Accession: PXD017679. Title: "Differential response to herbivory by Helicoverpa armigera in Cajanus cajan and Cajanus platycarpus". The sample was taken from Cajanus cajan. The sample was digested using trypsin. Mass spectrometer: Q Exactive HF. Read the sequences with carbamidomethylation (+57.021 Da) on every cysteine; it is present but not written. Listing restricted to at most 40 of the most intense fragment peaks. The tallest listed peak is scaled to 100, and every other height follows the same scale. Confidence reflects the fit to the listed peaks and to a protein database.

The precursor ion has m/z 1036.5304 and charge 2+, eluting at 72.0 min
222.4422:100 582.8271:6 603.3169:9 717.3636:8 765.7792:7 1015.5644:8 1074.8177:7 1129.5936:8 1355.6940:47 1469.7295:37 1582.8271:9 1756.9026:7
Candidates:
#1 KTMEINPENPIMEELRK | 90%
Modified residues: none; Molecular formula: C88H150N24O29S2; Precursor mass error: +1.0 ppm; Share of listed intensity explained: 50%; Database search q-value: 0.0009; Observed mass: 2071.046 Da; Residues the ladder does not order: K1-E4, P7-E8, P10-K17
What each peak is:
1355.6940 y11
1469.7295 y12
603.3169 b5
1582.8271 y13
1015.5644 y8
717.3636 b6
1129.5936 y9